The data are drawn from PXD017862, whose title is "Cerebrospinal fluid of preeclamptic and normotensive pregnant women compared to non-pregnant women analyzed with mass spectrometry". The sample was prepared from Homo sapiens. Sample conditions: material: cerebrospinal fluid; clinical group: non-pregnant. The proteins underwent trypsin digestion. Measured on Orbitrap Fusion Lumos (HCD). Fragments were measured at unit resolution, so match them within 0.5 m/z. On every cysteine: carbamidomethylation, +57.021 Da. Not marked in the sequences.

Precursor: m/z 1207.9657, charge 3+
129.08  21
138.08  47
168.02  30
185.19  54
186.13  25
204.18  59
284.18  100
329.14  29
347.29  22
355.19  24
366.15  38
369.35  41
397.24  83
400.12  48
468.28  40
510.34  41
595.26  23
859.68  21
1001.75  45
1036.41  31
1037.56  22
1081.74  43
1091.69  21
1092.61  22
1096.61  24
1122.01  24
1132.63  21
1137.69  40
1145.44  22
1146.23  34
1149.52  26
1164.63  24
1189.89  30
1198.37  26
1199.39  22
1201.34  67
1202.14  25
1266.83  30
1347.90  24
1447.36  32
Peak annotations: {"y5": 595.26, "y9": 1036.41, "y10 +L": 1149.52, "y17²⁺": 1001.75, "y18²⁺ +C": 1081.74, "y19²⁺ +Q": 1145.44, "y22²⁺ +YLQ": 1347.90, "y24²⁺ +AQ": 1447.36, "b2 +AL": 185.19, "b3 +V": 284.18, "b4 +L": 397.24, "b5 +I": 510.34, "y1-H2O": 129.08, "y10-NH3": 1132.63, "y9 iso1": 1037.56}
Leading candidate: ALVLIAFAQYLQQCPFEDHVKLVNEVTEFAK as its M+1 isotope
P(correct): 0.80
Other candidates: something unlisted [0.20]
Precursor neutral mass: 3620.875 Da (M+1 peak)